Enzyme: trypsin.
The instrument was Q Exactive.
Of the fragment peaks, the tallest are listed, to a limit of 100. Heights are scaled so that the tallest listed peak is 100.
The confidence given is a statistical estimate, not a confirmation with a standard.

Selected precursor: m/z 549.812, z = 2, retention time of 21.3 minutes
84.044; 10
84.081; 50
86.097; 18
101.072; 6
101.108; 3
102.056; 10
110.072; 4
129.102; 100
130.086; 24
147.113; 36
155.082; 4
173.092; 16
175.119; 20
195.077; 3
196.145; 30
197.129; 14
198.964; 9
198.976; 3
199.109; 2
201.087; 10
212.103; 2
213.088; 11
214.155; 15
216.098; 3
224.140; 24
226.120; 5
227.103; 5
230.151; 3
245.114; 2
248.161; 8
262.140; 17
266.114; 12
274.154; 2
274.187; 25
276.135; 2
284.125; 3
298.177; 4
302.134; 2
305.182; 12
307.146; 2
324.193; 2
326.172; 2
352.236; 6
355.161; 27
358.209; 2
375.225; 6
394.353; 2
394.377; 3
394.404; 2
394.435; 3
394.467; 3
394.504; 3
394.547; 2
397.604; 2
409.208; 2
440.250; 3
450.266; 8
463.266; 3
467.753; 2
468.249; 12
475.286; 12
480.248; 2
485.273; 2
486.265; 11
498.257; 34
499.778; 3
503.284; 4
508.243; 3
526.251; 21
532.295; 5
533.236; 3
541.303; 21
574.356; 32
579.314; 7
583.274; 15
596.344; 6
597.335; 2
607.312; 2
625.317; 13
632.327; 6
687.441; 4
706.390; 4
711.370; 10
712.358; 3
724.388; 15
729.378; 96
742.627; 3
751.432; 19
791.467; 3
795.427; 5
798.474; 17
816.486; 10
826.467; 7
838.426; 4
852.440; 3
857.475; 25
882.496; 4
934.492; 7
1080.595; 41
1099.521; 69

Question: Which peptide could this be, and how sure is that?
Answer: QLKPEQIDK (99%)

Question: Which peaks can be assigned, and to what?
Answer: Imm-E-H2O (84.044), Imm-K-NH3 (84.081), Imm-L/I (86.097), a1 (101.072), Imm-K (101.108), Imm-E (102.056), y1-H2O (129.102), y1-NH3 (130.086), y1 (147.113), a2 (214.155), b2-H2O (224.140), y2-NH3 (245.114), y2 (262.140), b3-H2O (352.236), PEQ internal (355.161), y3 (375.225), b8-H2O(2+) (467.753), b8-NH3(2+) (468.249), y4-H2O (485.273), y4 (503.284), precursor-NH3(2+) (541.303), b5-NH3 (579.314), PEQID internal (583.274), b5 (596.344), y5 (632.327), b6-H2O (706.390), y6-H2O (711.370), y6-NH3 (712.358), y6 (729.378), y7 (857.475)

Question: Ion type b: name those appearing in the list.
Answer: b5.